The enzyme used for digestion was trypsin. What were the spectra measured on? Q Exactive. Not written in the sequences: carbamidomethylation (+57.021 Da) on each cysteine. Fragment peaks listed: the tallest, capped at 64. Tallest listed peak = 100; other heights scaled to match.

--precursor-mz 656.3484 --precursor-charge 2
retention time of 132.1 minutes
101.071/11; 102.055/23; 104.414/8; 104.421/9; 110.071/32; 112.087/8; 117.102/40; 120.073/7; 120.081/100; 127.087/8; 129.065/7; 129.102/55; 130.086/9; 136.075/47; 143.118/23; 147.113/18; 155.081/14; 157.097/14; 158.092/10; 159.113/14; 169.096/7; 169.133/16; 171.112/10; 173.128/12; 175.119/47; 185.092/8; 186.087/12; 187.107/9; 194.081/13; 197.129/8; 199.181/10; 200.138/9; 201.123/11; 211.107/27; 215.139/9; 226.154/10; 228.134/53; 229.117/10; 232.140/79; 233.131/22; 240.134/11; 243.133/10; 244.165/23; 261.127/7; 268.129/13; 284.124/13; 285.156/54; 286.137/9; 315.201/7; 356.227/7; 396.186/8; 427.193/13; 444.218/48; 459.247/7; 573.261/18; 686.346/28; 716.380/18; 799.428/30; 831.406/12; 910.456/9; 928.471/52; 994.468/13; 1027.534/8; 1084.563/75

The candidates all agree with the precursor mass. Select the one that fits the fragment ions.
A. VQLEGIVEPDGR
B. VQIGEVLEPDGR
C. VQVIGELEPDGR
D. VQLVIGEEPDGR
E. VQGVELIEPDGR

Candidate E, VQGVELIEPDGR.

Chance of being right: 99%
Fragment ions: y1 = 175.119, y2 = 232.140, y4 = 444.218, y5 = 573.261, y6 = 686.346, y7 = 799.428, y8 = 928.471, y9 = 1027.534, y10 = 1084.563, b2 = 228.134, b3 = 285.156, y1-NH3 = 158.092, y4-NH3 = 427.193, y8-H2O = 910.456, b2-NH3 = 211.107, b3-NH3 = 268.129, a2 = 200.138, int. GV-CO = 129.102, int. GV = 157.097, int. QG = 186.087, int. VE-CO = 201.123, int. EL-CO = 215.139, int. VE = 229.117, int. EL = 243.133, int. GVE = 286.137, imm. Q = 101.071, imm. E = 102.055, imm. R-NH3 = 112.087
Probable second peptide in the scan: DGFYDGTVFHR, 2+, precursor 657.30. Ions: y3 = 459.247, y6 = 716.380, y7 = 831.406, y8 = 994.468